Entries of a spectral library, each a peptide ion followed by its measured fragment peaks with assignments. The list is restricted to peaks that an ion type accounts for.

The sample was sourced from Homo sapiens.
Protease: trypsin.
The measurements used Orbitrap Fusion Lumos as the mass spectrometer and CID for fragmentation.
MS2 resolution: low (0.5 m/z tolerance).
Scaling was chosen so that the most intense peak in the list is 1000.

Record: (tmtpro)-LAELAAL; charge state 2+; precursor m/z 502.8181
[203.16,138] (y2); [493.90,1000] (prec-H2O++); [731.52,84] (b4); [802.49,403] (b5); [803.53,54] (b5 iso1); [873.46,101] (b6)
Assignment confidence: high

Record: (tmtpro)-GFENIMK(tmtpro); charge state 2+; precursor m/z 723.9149
[451.14,537] (y1); [582.36,1000] (y2); [638.27,508] (b3); [715.23,939] (prec-H2O++); [752.26,304] (b4); [809.41,651] (y4); [865.53,699] (b5); [996.52,869] (b6)
Assignment confidence: high

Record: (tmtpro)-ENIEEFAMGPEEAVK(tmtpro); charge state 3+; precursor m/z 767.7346
[406.26,101] (a1); [451.36,1000] (y1); [452.36,240] (y1 iso1); [488.87,176] (y6++); [517.36,109] (y7++); [550.39,483] (y2); [551.41,188] (y2 iso1); [569.32,193] (b7++)
[583.30,149] (y8++); [621.43,180] (y3); [663.80,119] (b9++); [750.41,428] (y4); [840.87,110] (b12++); [876.41,363] (b13++); [976.61,123] (y6); [1033.57,139] (y7)
[1137.64,134] (b7); [1268.67,427] (b8); [1269.65,341] (b8 iso1); [1325.68,161] (b9); [1326.70,156] (b9 iso1)
Assignment confidence: very high